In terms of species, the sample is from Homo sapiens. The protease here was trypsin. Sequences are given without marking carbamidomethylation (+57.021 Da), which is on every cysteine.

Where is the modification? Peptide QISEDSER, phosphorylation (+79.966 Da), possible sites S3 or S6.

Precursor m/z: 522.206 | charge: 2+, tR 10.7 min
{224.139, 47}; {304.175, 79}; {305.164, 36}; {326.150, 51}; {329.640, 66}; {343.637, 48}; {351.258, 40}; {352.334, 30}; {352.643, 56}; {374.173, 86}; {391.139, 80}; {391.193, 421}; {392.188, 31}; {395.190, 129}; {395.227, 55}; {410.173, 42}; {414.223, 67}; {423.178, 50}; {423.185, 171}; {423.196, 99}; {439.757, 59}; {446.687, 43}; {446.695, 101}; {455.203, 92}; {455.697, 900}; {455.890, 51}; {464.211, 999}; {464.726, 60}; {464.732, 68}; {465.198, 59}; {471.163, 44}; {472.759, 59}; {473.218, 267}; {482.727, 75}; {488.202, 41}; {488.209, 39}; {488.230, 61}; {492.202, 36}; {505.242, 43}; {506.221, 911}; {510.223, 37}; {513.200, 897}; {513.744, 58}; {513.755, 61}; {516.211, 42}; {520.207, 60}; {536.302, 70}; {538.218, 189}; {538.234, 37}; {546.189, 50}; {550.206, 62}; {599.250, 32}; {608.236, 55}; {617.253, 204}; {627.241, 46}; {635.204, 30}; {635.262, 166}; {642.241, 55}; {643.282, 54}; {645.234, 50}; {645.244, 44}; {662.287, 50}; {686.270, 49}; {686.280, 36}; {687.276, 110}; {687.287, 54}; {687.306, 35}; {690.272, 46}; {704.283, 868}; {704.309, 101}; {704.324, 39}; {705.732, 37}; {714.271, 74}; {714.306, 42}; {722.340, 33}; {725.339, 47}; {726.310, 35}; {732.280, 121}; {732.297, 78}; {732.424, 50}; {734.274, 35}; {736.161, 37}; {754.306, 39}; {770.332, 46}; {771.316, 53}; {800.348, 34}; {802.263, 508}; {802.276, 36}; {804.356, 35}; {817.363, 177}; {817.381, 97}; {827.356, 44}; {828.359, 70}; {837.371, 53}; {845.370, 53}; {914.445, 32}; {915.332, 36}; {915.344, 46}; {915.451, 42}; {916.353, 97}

So it is S3: QIS[Phospho]EDSER. There is a fit between y3 at 391.193, y4 at 506.221 and y5 at 635.262 and S3, and none between y3 at 391.193, y4 at 506.221 and y5 at 635.262 and S6.

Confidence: 0.99
Assignments:
m/z 391.193: y3
m/z 506.221: y4
m/z 635.262: y5
m/z 802.263: y6
m/z 915.344: y7
m/z 488.209: y4-H2O
m/z 617.253: y5-H2O
m/z 704.283: y6-H3PO4
m/z 352.643: y6-H3PO4++
m/z 817.363: y7-H3PO4
m/z 224.139: b2-H2O
m/z 391.139: b3-H2O
m/z 635.204: b5-H2O
m/z 771.316: b7-H3PO4
m/z 473.218: precursor-H3PO4++
m/z 513.200: precursor-H2O++